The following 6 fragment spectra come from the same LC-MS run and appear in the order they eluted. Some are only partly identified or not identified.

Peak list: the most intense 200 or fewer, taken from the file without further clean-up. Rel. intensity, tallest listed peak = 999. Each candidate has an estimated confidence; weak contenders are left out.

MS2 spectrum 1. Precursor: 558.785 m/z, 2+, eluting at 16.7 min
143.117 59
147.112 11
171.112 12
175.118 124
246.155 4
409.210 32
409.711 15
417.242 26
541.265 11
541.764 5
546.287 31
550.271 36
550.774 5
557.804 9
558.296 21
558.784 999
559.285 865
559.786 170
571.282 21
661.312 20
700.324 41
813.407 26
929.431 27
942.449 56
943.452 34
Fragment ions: y(1) at 175.118 | y(3) at 417.242 | y(4) at 546.287 | y(5) at 661.312 | y(6)++ at 409.210 | b(2) at 171.112 | b(5) at 571.282 | b(6) at 700.324 | b(7) at 813.407 | b(8) at 942.449 | y(7)-NH3 at 929.431 | a(2) at 143.117 | prec-NH3++ at 550.271 | prec++ at 558.784 | y(6)++ isotope at 409.711 | prec-NH3++ isotope at 550.774 | prec++ isotope at 559.285 | prec++ 2nd isotope at 559.786 | b(8) isotope at 943.452
Sequence: GIQ(deam)RDEIER
Match confidence: 0.99
Molecular formula: C45H77N15O18; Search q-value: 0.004; Order not fixed by the main ion series: G1-I2

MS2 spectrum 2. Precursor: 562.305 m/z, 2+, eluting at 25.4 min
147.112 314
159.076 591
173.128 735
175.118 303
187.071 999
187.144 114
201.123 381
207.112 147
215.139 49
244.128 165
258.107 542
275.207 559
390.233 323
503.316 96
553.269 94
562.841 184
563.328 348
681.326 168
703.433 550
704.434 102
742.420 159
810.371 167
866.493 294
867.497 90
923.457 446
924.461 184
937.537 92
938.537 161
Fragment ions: y(1) at 147.112 | y(2) at 275.207 | y(3) at 390.233 | y(4) at 503.316 | y(6) at 703.433 | y(7) at 866.493 | y(8) at 937.537 | b(2) at 187.071 | b(3) at 258.107 | a(2) at 159.076 | internal SI-CO at 173.128 | internal SI at 201.123 | internal N(deam)K at 244.128 | y(6) isotope at 704.434 | y(7) isotope at 867.497
Sequence: DAAYSIIN(deam)KK
Match confidence: 0.99
Molecular formula: C50H82N12O17; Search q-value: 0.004; Order not fixed by the main ion series: D1-A2, S5-I6

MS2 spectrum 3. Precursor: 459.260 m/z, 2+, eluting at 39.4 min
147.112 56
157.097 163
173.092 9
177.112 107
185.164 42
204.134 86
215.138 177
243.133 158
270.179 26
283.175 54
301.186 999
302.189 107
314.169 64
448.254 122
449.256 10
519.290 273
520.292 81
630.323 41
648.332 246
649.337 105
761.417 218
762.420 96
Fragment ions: y(1) at 147.112 | y(2) at 204.134 | y(3) at 301.186 | y(4) at 448.254 | y(5) at 519.290 | y(6) at 648.332 | y(7) at 761.417 | b(2) at 157.097 | b(3) at 270.179 | y(3)-H2O at 283.175 | y(6)-H2O at 630.323 | internal LE-CO at 215.138 | internal LE at 243.133 | internal LEA at 314.169 | y(3) isotope at 302.189 | y(4) isotope at 449.256 | y(5) isotope at 520.292 | y(6) isotope at 649.337 | y(7) isotope at 762.420
Sequence: GVLEAFPGK
Match confidence: 0.99
Molecular formula: C43H68N10O12; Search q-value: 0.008; Order not fixed by the main ion series: G1-V2

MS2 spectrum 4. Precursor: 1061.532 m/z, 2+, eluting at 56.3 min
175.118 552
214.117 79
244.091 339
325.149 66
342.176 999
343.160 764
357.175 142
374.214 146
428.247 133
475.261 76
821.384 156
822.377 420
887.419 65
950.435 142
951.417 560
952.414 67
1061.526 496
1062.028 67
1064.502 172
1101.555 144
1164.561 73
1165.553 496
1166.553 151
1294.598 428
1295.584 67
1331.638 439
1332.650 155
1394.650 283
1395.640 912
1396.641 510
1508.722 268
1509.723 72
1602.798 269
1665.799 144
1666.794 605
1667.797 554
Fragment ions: y(1) at 175.118 | y(3) at 374.214 | y(4) at 475.261 | y(7) at 822.377 | y(8) at 951.417 | y(9) at 1064.502 | y(10) at 1165.553 | y(11) at 1294.598 | y(12) at 1395.640 | y(13) at 1508.722 | y(15) at 1666.794 | b(2) at 214.117 | b(3) at 342.176 | y(8)-CH4SO at 887.419 | y(10)-CH4SO at 1101.555 | y(12)-CH4SO at 1331.638 | y(15)-CH4SO at 1602.798 | b(3)-NH3 at 325.149 | y(8) isotope at 952.414 | y(10) isotope at 1166.553 | y(12)-CH4SO isotope at 1332.650 | y(12) isotope at 1396.641 | y(13) isotope at 1509.723 | y(15) isotope at 1667.797
Sequence: VNQIGTLTETLEAM(ox)Q(deam)TAQR at M+1
Match confidence: 0.90
Molecular formula: C87H149N25O34S; Order not fixed by the main ion series: V1-N2, G5-T6, A13-Q15, A17-Q18

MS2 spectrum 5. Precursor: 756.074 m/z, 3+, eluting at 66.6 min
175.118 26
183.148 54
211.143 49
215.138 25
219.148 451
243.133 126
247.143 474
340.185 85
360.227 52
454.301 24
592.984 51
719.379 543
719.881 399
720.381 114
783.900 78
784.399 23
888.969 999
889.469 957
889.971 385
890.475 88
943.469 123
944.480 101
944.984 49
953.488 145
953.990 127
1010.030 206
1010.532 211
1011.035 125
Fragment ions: y(1) at 175.118 | y(13)++ at 719.379 | y(14)++ at 783.900 | y(16)++ at 888.969 | y(17)++ at 953.488 | y(18)++ at 1010.030 | b(2) at 247.143 | b(3) at 360.227 | a(2) at 219.148 | internal PL-CO at 183.148 | internal PL at 211.143 | internal TL at 215.138 | internal LE at 243.133 | internal LEP at 340.185 | y(13)++ isotope at 719.881 | y(13)++ 2nd isotope at 720.381 | y(14)++ isotope at 784.399 | y(16)++ isotope at 889.469 | y(16)++ 2nd isotope at 889.971 | y(16)++ 3rd isotope at 890.475 | y(17)++ isotope at 953.990 | y(18)++ isotope at 1010.532 | y(18)++ 2nd isotope at 1011.035
Sequence: FVLEPLEPGFGYTLGNSLRR at M+1
Match confidence: 0.45
Alternatives: FVIEPLEPGFGYTLGNSLRR at M+1 0.45

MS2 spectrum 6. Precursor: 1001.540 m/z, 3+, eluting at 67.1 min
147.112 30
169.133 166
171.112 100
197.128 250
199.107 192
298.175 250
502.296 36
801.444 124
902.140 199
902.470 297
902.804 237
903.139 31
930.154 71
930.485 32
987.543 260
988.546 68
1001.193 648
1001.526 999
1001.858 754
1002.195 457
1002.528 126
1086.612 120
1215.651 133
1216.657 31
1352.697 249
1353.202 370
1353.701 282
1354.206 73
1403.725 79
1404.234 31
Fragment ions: y(1) at 147.112 | y(5) at 502.296 | y(8) at 801.444 | y(10) at 987.543 | y(11) at 1086.612 | y(12) at 1215.651 | y(26)++ at 1352.697 | y(26)+++ at 902.140 | b(2) at 197.128 | b(3) at 298.175 | a(2) at 169.133 | prec+++ at 1001.193 | internal AV at 171.112 | internal PT at 199.107 | y(26)+++ isotope at 902.470 | y(26)+++ 2nd isotope at 902.804 | y(26)+++ 3rd isotope at 903.139 | y(10) isotope at 988.546 | prec+++ isotope at 1001.526 | prec+++ 2nd isotope at 1001.858 | prec+++ 3rd isotope at 1002.195 | y(12) isotope at 1216.657 | y(26)++ isotope at 1353.202 | y(26)++ 2nd isotope at 1353.701 | y(26)++ 3rd isotope at 1354.206
Sequence: VPTPTGSLTDLTFQAEKEVSVEAVNAAVK at M+1
Match confidence: 0.90
Molecular formula: C132H217N33O46; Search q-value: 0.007; Order not fixed by the main ion series: V1-P2, P4-K17, S20-V21, E22-V24, N25-V28

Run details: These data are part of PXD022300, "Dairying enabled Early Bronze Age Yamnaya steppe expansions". Digestion protease: trypsin. The peptides were measured on Q Exactive HF.